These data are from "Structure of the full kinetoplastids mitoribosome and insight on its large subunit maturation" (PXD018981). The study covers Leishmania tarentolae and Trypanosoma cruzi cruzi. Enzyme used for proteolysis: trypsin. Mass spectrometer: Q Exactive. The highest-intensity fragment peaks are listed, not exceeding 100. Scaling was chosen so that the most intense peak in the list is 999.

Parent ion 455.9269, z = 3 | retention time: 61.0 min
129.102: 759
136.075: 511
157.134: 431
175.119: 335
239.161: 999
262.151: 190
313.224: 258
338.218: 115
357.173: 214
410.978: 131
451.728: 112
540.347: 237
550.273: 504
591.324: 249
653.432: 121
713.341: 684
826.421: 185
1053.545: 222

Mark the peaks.
y1+ (175.119) | y4+ (550.273) | y5+ (713.341) | y5++ (357.173) | y6+ (826.421) | y8+ (1053.545) | y9++ (591.324) | b3+ (313.224) | b5+ (540.347) | b6+ (653.432) | a2+ (157.134) | imm. Y (136.075)

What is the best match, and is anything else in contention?
ALKNLLYSC[Carbamidomethyl]KR (secure)

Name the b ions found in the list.
b3, b5 and b6.